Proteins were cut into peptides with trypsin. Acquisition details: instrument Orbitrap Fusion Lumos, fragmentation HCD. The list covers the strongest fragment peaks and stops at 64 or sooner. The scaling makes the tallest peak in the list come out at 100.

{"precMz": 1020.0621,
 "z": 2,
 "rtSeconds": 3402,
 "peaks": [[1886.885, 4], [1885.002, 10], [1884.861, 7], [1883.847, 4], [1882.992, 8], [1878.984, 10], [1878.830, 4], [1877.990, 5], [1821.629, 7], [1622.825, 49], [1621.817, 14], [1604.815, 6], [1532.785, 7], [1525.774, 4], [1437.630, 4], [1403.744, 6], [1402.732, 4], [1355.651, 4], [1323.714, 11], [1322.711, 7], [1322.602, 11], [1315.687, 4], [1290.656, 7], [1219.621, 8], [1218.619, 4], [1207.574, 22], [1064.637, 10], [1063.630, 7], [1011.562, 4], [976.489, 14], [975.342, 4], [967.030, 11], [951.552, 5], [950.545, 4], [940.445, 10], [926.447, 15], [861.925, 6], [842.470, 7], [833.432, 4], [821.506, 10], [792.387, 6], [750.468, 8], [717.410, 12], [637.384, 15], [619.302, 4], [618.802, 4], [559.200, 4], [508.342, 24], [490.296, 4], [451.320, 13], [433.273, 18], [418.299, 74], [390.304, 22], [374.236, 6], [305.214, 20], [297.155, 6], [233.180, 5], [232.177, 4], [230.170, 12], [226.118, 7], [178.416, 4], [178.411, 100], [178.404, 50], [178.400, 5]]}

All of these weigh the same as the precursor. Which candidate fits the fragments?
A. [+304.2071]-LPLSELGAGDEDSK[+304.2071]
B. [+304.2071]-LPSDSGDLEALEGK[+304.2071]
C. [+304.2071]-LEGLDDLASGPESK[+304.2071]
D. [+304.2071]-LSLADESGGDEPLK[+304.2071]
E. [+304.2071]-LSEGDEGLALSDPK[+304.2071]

B

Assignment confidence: 0.99
Fragment matches: y1 451.320 | y2 508.342 | y3 637.384 | y4 750.468 | y5 821.506 | y6 950.545 | y7 1063.630 | y10 1322.711 | y13 1621.817 | b1 418.299 | b4 717.410 | b7 976.489 | b9 1218.619 | b11 1402.732 | a1 390.304 | internal PSDSGD 559.200 | intact tag 305.214 | y6 isotope 951.552 | y10 isotope 1323.714 | b11 isotope 1403.744